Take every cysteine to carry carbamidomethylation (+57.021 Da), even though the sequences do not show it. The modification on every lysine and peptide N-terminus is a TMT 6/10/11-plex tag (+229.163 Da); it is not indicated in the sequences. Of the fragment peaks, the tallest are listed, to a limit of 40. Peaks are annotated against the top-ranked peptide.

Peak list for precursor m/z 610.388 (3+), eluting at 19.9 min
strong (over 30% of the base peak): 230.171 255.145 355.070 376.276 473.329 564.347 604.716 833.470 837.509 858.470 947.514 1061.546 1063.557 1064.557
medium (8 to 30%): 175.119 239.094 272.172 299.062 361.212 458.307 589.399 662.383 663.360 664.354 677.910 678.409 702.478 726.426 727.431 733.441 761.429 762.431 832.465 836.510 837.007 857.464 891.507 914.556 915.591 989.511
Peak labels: 230.171 (intact tag), 564.347 (b6++), 376.276 (y1), 604.716 (precursor-NH3+++), 458.307 (b4++), 702.478 (y4), 914.556 (y6), 678.409 (b8++ isotope), 677.910 (b8++)
Likeliest peptide: KTLNPDINVK (prob. 0.80)
Measured neutral mass: 1828.142 Da

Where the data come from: The sample was prepared from Chlamydomonas reinhardtii. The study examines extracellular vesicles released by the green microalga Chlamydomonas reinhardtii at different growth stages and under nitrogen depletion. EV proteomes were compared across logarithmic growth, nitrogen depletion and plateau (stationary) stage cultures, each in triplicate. Experimental condition: material: extracellular vesicles from culture medium. Protein cleavage by trypsin. Measured on Orbitrap Fusion (HCD).